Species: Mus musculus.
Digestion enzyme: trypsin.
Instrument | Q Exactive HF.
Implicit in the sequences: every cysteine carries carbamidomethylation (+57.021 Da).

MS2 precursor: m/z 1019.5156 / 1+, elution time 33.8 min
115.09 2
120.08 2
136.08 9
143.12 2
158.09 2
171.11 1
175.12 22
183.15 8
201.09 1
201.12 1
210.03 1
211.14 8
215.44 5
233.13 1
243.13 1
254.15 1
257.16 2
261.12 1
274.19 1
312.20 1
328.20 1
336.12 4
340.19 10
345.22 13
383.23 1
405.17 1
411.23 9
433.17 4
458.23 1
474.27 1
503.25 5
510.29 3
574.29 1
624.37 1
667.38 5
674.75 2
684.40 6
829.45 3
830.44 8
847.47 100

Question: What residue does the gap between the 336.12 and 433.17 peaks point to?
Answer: The gap amounts to 97.05; the matching residue is proline (P) at residue mass 97.05.

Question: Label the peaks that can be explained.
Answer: y1 +R (175.12); y2 +V (274.19); y3 +A (345.22); y4 +E (474.27); y6 +PL (684.40); y7 +Y (847.47); b3 +GDY (336.12); b4 +P (433.17); y6-NH3 (667.38); y7-H2O (829.45); y7-NH3 (830.44); a4 (405.17); int AV-CO (143.12); int AV (171.11); int PL-CO (183.15); int EA (201.09); int PL (211.14); int YP-CO (233.13); int LE (243.13); int YP (261.12); int PLE (340.19); int PLEA (411.23); int YPLE (503.25); int PLEAV (510.29); immonium Y (136.08)

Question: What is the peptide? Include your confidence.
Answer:
1. GDYPLEAVR (0.99)

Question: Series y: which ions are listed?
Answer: y1, y2, y3, y4, y6 and y7.

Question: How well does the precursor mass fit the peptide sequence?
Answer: Using the theoretical m/z of 1019.5156, one obtains an error of 0.0 ppm.

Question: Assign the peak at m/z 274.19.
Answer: It is y2 at m/z 274.19: the last 2 residues (VR), charge 1+.

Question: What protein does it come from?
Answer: Pyruvate kinase PKM (Pkm, P52480), residues 368 to 376.